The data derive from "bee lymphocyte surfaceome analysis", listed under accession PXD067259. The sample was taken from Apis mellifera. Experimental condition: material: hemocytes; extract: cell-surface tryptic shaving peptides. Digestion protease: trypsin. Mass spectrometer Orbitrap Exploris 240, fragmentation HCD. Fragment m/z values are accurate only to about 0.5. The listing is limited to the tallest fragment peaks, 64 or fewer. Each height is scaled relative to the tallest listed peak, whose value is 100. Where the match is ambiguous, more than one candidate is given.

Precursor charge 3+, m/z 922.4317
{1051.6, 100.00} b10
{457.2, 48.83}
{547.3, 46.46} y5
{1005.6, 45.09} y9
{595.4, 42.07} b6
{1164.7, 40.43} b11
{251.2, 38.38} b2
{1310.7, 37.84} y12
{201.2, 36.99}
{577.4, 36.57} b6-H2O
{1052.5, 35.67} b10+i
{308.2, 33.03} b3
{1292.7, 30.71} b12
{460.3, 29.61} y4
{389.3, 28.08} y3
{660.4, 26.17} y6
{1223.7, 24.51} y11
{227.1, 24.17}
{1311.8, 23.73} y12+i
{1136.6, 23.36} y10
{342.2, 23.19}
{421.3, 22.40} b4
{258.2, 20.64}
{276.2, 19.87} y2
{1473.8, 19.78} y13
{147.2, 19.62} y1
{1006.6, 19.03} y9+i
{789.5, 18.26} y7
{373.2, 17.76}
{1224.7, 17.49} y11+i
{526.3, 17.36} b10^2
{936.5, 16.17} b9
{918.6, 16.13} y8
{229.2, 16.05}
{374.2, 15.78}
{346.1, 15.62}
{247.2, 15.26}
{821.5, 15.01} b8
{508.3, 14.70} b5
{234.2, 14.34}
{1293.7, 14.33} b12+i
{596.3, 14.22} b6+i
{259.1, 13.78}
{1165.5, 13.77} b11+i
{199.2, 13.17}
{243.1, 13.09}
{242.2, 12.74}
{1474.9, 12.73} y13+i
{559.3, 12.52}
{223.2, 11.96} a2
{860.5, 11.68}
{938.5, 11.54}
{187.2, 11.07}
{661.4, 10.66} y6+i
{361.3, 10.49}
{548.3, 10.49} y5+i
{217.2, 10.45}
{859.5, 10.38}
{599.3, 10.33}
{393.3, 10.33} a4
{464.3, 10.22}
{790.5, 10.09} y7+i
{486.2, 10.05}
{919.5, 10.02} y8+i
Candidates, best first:
1) IHGISSPEDDIQYSSMSEELSALEK (0.99)
Chemical formula: C117H185N29O46S
Calculated monoisotopic mass: 2764.2749 Da
Explained intensity: 70%
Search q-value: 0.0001
Protein match: Coatomer subunit alpha (550806, A0A7M7R704)
Position in protein: 765-789
Measured neutral mass: 2764.273 Da
Residues the ladder does not order: I1-H2, P7-E8